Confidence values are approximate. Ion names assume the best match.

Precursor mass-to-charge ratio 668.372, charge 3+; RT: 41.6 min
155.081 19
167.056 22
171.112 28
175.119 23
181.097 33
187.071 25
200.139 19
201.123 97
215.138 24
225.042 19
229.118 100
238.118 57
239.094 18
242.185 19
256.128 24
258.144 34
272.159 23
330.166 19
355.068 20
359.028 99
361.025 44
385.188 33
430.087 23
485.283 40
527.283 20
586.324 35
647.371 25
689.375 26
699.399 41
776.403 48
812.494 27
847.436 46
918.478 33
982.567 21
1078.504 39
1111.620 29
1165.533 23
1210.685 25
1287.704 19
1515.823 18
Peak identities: b_2 = 229.118, a_2 = 201.123, internal-GPT-H2O = 238.118, internal-TGV = 258.144, internal-PGMV = 385.188, b_11 = 1111.620, b_13-H2O²⁺ = 647.371, b_12 = 1210.685, internal-GPT = 256.128, y_2-H2O = 215.138, y_3-H2O = 272.159, y_6-H2O = 527.283, b_3 = 330.166, b_15 = 1515.823
Rank 1: VETGVLKPGMVVTFGPTGLT - 0.80

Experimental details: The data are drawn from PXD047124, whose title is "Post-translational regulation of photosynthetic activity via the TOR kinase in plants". The analysed material came from Nicotiana benthamiana. The proteins underwent trypsin digestion. Spectra from Q Exactive, fragmentation method HCD.